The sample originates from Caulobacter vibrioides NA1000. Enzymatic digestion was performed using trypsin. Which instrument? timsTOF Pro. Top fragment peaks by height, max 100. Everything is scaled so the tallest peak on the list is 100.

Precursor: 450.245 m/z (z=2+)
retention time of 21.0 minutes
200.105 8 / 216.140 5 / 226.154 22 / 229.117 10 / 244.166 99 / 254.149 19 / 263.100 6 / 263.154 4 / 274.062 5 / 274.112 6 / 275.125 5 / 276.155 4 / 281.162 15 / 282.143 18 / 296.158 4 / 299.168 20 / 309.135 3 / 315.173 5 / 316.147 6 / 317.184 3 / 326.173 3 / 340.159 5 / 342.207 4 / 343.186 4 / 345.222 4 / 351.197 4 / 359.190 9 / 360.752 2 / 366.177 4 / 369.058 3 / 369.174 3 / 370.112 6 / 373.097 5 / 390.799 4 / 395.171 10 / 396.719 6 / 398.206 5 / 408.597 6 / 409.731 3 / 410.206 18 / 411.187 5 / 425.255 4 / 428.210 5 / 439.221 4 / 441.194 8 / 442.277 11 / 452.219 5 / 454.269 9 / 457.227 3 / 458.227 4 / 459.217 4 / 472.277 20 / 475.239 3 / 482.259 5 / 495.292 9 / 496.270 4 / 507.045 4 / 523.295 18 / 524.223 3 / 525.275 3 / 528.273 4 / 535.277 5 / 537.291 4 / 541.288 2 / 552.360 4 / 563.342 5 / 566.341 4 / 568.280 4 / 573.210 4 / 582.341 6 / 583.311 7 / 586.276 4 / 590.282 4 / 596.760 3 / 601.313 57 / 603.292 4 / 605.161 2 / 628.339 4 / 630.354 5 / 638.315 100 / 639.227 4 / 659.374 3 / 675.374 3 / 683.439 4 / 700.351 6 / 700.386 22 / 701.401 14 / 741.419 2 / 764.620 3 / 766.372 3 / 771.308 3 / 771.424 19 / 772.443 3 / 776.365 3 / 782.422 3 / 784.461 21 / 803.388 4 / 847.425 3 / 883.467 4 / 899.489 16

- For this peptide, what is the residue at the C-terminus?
  That is lysine (K).

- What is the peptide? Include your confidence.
  QAVEIDPK
Assignment confidence: 99%

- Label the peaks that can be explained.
  244.166 y2, 359.190 y3, 472.277 y4, 601.313 y5, 700.386 y6, 771.424 y7, 200.105 b2, 299.168 b3, 428.210 b4, 541.288 b5, 226.154 y2-18, 454.269 y4-18, 583.311 y5-18, 281.162 b3-18, 282.143 b3-17, 410.206 b4-18, 411.187 b4-17, 523.295 b5-18, 638.315 b6-18, 229.117 internal VE, 457.227 internal VEID

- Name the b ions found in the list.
  b2, b3, b4 and b5.

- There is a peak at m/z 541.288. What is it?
  Ion: b5. m/z: 541.288. Corresponds to the first 5 residues (QAVEI), charge 1+.

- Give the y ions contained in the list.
  y2, y3, y4, y5, y6 and y7.